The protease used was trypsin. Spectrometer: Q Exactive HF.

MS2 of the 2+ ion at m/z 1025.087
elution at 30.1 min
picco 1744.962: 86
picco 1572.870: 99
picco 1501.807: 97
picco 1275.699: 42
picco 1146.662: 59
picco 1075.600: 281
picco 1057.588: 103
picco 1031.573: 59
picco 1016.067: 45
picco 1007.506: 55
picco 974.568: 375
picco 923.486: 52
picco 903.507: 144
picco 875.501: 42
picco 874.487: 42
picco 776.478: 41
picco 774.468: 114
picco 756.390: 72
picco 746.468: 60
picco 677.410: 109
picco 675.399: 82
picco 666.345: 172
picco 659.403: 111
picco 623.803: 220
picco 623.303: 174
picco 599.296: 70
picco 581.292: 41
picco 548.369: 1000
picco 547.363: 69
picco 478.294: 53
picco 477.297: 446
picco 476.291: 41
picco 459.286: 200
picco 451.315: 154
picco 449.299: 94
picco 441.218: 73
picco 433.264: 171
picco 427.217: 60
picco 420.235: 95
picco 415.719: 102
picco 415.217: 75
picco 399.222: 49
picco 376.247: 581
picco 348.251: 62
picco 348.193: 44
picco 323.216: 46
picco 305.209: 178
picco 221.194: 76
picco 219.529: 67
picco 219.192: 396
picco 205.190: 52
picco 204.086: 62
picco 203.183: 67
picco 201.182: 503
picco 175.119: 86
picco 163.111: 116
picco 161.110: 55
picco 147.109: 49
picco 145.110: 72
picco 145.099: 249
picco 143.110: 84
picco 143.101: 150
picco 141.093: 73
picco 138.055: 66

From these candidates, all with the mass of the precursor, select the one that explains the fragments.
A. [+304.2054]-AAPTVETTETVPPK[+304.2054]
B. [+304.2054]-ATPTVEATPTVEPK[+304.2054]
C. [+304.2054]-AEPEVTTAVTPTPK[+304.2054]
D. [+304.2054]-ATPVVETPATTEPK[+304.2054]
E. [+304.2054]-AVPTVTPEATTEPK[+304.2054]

B. Matches (b and y ions) = 6 for A, 15 for B, 5 for C, 7 for D and 5 for E.

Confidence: near certain
Marked peaks: 305.209 [tag ion]; 348.251 [a1]; 376.247 [b1]; 399.222 [internal TPTV]; 427.217 [internal PTVE]; 449.299 [a2]; 451.315 [y1]; 459.286 [b2-H2O]; 477.297 [b2]; 548.369 [y2]; 659.403 [y3-H2O]; 675.399 [b4]; 677.410 [y3]; 746.468 [a5]; 774.468 [b5]; 776.478 [y4]; 903.507 [b6]; 974.568 [y6]; 1016.067 [p-H2O++]; 1057.588 [b8-H2O]; 1075.600 [b8]; 1146.662 [y8]; 1275.699 [y9]; 1501.807 [b12]; 1572.870 [y12]